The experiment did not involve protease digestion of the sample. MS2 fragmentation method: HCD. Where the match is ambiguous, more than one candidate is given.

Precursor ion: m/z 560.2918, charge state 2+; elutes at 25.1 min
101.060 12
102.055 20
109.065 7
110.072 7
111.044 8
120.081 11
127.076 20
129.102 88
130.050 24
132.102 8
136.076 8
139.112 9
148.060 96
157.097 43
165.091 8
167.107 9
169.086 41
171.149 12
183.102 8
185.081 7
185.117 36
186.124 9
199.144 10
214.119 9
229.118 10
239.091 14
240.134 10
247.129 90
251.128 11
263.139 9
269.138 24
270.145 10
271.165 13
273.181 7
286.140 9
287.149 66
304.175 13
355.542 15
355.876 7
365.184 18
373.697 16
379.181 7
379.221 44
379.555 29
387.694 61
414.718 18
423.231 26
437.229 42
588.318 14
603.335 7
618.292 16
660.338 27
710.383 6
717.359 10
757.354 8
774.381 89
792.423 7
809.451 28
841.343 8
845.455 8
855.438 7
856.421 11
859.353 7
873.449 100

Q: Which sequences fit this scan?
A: GVEKM(ox)VNVVE 0.99

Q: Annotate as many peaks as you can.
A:
m/z 102.06: Imm-E
m/z 129.10: a2
m/z 130.05: y1-H2O
m/z 148.06: y1
m/z 157.10: b2
m/z 171.15: internal-VV-CO
m/z 186.12: internal-VN-CO
m/z 199.14: internal-VV
m/z 214.12: internal-VN
m/z 229.12: y2-H2O
m/z 247.13: y2
m/z 286.14: b3
m/z 379.18: b7-NH3++
m/z 387.69: b7++
m/z 437.23: b8++
m/z 660.34: b6
m/z 710.38: b7-CH4SO
m/z 757.35: b7-NH3
m/z 774.38: b7
m/z 809.45: b8-CH4SO
m/z 845.46: a8
m/z 855.44: b8-H2O
m/z 856.42: b8-NH3
m/z 873.45: b8

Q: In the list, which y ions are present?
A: y1 and y2.